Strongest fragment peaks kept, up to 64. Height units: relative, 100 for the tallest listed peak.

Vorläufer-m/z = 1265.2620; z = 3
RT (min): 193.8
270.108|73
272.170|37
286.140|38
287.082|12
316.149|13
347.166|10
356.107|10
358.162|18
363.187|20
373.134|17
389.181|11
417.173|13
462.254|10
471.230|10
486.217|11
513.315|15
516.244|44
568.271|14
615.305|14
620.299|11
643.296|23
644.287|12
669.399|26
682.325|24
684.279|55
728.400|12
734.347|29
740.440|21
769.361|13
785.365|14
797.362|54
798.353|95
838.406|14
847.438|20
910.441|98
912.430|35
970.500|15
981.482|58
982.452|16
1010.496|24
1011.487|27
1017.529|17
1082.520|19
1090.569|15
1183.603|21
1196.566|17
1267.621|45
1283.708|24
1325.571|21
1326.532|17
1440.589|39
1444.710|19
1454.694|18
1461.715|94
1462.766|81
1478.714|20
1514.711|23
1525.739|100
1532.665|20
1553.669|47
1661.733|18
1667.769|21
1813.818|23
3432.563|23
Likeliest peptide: DLGC(+57.02)THILATNAC(+57.02)GSLQEDLVPGDFVVLNQFM(+15.99)DK (fairly high)
Formula: C163H257N43O55S3; Error: -4.1 ppm; Share of listed intensity explained: 48%; Backbone bonds with an ion: 11 of 33; Protein: S-methyl-5'-thioadenosine phosphorylase (I0B503); Species: Schistosoma mansoni
Labelled peaks:
270.108|73 (y4-NH3++)
272.170|37 (unassigned)
286.140|38 (b3)
287.082|12 (unassigned)
316.149|13 (unassigned)
347.166|10 (unassigned)
356.107|10 (unassigned)
358.162|18 (internal-EDL)
363.187|20 (unassigned)
373.134|17 (internal-QED)
389.181|11 (unassigned)
417.173|13 (unassigned)
462.254|10 (unassigned)
471.230|10 (unassigned)
486.217|11 (internal-LQED)
513.315|15 (unassigned)
516.244|44 (internal-PGDFV)
568.271|14 (unassigned)
615.305|14 (unassigned)
620.299|11 (y10-NH3++)
643.296|23 (unassigned)
644.287|12 (unassigned)
669.399|26 (unassigned)
682.325|24 (unassigned)
684.279|55 (b6)
728.400|12 (unassigned)
734.347|29 (y6-CH4SO)
740.440|21 (unassigned)
769.361|13 (a7)
785.365|14 (unassigned)
797.362|54 (b7)
798.353|95 (y6)
838.406|14 (unassigned)
847.438|20 (unassigned)
910.441|98 (b8)
912.430|35 (unassigned)
970.500|15 (unassigned)
981.482|58 (b9)
982.452|16 (unassigned)
1010.496|24 (y8)
1011.487|27 (unassigned)
1017.529|17 (unassigned)
1082.520|19 (b10)
1090.569|15 (unassigned)
1183.603|21 (unassigned)
1196.566|17 (b11)
1267.621|45 (b12)
1283.708|24 (unassigned)
1325.571|21 (unassigned)
1326.532|17 (unassigned)
1440.589|39 (unassigned)
1444.710|19 (unassigned)
1454.694|18 (unassigned)
1461.715|94 (unassigned)
1462.766|81 (unassigned)
1478.714|20 (unassigned)
1514.711|23 (unassigned)
1525.739|100 (y13)
1532.665|20 (unassigned)
1553.669|47 (b15-H2O)
1661.733|18 (unassigned)
1667.769|21 (b16-NH3)
1813.818|23 (unassigned)
3432.563|23 (unassigned)

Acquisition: Organism: Schistosoma mansoni. The sample: material: male head; time: adult, 45 days after mouse infection; sex: male. Proteolysis: trypsin.